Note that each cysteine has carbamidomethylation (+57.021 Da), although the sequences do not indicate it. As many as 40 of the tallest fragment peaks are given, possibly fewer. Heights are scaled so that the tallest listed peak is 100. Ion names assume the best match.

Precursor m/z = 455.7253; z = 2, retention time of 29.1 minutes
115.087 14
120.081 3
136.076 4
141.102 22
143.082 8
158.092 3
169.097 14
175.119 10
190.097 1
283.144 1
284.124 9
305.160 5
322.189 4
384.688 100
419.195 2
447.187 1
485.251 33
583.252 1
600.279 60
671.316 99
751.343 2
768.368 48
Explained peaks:
* 175.119 = y1
* 322.189 = y2
* 485.251 = y3
* 600.279 = y4
* 671.316 = y5
* 768.368 = y6
* 384.688 = y6++
* 143.082 = b2
* 158.092 = y1-NH3
* 305.160 = y2-NH3
* 583.252 = y4-NH3
* 751.343 = y6-NH3
* 115.087 = a2
* 141.102 = AP-CO internal
* 169.097 = AP internal
* 284.124 = PAD internal
* 447.187 = PADY internal
* 120.081 = imm(F)
* 136.076 = imm(Y)
Best match: AAPADYFR
Assignment confidence: 99%
PTMs: none
Molecular formula: C42H59N11O12
Monoisotopic mass: 909.4345 Da
Precursor mass error: +1.7 ppm
Explained intensity: 99%
Cleavages seen: 6 of 7
Source protein: Nucleoporin p58/p45 (NUP58, Q9BVL2)
Residues: 340-347
Order not shown by the fragments: none

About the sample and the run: Taxon: Homo sapiens. Which fragmentation method? HCD.